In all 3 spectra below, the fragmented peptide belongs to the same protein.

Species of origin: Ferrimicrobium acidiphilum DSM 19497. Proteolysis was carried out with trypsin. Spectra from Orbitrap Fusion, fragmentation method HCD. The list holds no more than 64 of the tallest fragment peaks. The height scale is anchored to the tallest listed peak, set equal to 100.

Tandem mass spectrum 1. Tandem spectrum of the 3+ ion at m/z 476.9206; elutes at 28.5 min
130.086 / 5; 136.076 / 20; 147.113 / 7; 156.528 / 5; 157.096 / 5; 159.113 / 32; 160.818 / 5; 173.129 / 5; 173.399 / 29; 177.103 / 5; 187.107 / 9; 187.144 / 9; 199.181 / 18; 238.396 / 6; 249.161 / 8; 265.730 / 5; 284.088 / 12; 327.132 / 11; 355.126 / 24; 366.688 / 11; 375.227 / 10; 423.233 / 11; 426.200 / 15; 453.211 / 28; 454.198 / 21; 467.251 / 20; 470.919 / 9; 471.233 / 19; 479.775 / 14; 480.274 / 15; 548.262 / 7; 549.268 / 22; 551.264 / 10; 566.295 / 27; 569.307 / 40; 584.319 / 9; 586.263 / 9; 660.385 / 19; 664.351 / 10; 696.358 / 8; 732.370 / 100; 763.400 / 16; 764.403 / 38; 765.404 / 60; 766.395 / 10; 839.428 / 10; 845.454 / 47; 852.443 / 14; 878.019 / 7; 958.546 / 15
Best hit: QGDAVLLYGHLDK, probability 0.99
Assignments: 147.113 y1 | 375.227 y3 | 569.307 y5 | 732.370 y6 | 366.688 y6++ | 845.454 y7 | 423.233 y7++ | 958.546 y8 | 479.775 y8++ | 584.319 b11++ | 130.086 y1-NH3 | 284.088 b3-NH3 | 355.126 b4-NH3 | 453.211 b5-H2O | 454.198 b5-NH3 | 566.295 b6-H2O | 470.919 precursor-H2O+++ | 136.076 imm. Y | 480.274 y8++ 13C

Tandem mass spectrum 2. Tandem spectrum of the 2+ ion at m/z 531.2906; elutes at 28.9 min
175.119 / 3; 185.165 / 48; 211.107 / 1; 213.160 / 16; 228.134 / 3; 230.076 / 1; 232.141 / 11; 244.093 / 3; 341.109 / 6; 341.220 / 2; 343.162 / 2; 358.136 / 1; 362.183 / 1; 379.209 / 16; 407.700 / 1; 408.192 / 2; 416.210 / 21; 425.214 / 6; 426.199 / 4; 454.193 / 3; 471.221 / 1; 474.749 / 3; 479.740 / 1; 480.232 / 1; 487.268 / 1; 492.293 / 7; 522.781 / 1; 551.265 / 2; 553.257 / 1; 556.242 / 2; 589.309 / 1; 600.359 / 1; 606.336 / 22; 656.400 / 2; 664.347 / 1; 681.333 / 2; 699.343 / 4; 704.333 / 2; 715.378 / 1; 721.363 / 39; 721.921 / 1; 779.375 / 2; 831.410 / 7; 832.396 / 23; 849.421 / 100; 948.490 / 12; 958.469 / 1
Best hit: LVQDNLFGR, probability 0.99
Assignments: 175.119 y1 | 232.141 y2 | 379.209 y3 | 492.293 y4 | 606.336 y5 | 721.363 y6 | 849.421 y7 | 425.214 y7++ | 948.490 y8 | 474.749 y8++ | 213.160 b2 | 341.220 b3 | 362.183 y3-NH3 | 589.309 y5-NH3 | 704.333 y6-NH3 | 831.410 y7-H2O | 832.396 y7-NH3 | 416.210 y7-H2O++ | 553.257 b5-NH3 | 185.165 a2 | 522.781 precursor-NH3++ | 228.134 internal-VQ | 230.076 internal-DN | 244.093 internal-QD | 343.162 internal-VQD | 358.136 internal-QDN | 471.221 internal-QDNL

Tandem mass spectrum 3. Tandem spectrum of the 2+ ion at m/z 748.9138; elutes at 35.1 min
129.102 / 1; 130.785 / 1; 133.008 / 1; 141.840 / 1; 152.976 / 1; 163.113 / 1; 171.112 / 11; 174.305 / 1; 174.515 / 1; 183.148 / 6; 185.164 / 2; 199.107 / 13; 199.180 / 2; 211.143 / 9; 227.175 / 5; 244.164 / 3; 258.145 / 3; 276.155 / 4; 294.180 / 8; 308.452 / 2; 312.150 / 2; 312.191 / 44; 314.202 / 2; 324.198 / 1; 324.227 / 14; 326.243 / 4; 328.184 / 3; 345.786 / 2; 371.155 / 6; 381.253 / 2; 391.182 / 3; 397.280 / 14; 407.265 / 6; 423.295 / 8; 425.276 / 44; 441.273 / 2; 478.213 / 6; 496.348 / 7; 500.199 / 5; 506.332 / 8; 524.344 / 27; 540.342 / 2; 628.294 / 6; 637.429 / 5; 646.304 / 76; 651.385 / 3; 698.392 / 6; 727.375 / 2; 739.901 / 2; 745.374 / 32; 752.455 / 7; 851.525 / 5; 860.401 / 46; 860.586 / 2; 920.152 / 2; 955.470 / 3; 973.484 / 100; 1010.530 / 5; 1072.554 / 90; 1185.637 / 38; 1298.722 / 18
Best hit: TPLLVIDVPASDEK, probability 0.99
Assignments: 276.155 y2 | 391.182 y3 | 478.213 y4 | 646.304 y6 | 745.374 y7 | 860.401 y8 | 973.484 y9 | 1072.554 y10 | 1185.637 y11 | 1298.722 y12 | 698.392 y13++ | 199.107 b2 | 312.191 b3 | 425.276 b4 | 524.344 b5 | 637.429 b6 | 752.455 b7 | 851.525 b8 | 129.102 y1-H2O | 258.145 y2-H2O | 628.294 y6-H2O | 955.470 y9-H2O | 294.180 b3-H2O | 407.265 b4-H2O | 506.332 b5-H2O | 171.112 a2 | 397.280 a4 | 496.348 a5 | 183.148 internal-PL-CO | 199.180 internal-LL-CO | 211.143 internal-PL | 227.175 internal-LL | 324.227 internal-PLL | 326.243 internal-LLV | 371.155 internal-PASD | 423.295 internal-PLLV | 441.273 internal-LVID | 500.199 internal-PASDE

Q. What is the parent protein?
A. Peptidase M20 dimerisation domain-containing protein (FEAC_27960, A0A0D8FQP2).

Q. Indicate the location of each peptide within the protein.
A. TPLLVIDVPASDEK (73-86), QGDAVLLYGHLDK (87-99), LVQDNLFGR (117-125).

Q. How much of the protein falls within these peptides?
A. 36 out of 468 residues (8%).